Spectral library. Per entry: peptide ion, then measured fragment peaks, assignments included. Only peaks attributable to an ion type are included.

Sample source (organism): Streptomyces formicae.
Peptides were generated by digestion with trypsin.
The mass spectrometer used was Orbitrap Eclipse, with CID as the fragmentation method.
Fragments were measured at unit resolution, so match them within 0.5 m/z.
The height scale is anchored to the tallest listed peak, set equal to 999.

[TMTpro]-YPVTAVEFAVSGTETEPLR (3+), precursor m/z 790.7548
385.22	999	y3
386.20	200	y3 isotope
468.23	187	b1
514.28	467	y4
615.33	241	y5
641.80	652	b9^2+
691.39	784	b10^2+
735.36	878	b11^2+
744.39	198	y6
814.42	217	b13^2+
845.43	220	y7
878.89	158	b14^2+
884.40	291	y8-H2O
885.41	188	y8-H2O isotope
902.44	633	y8
929.41	704	b15^2+
989.46	314	y9
990.46	228	y9 isotope
993.96	220	b16^2+
ID confidence: 0.99

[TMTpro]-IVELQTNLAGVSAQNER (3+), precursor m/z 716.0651
418.24	120	y3
517.37	29	b2
546.32	170	y4
608.36	999	b8^2+
617.34	280	y5
630.40	47	y12^2+
644.02	851	b9^2+
646.44	89	b3
663.36	265	b10-H2O^2+
672.38	392	b10^2+
687.33	37	y6-NH3
704.38	759	y6
705.35	122	y6 isotope
721.91	189	b11^2+
759.49	51	b4
765.42	184	b12^2+
803.44	117	y7
804.47	38	y7 isotope
860.42	483	y8
861.42	135	y8 isotope
887.59	130	b5
888.56	29	b5 isotope
931.50	323	y9
932.49	84	y9 isotope
988.60	41	b6
1044.56	32	y10
1102.59	36	b7
1215.69	32	b8
ID confidence: 0.99

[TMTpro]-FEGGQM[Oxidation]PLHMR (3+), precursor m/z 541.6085
306.12	112	y2
412.22	126	b5^2+
443.20	145	y3
452.27	175	b1
485.64	509	b6^2+
535.56	245	precursor-H2O^3+
581.30	210	b2
638.38	119	b3
650.35	206	b9-H2O^2+
653.40	999	y5
654.37	211	y5 isotope
659.32	125	b9^2+
695.35	151	b4
724.87	92	b10^2+
800.38	107	y6
823.43	267	b5
824.38	68	b5 isotope
970.42	134	b6
ID confidence: 0.99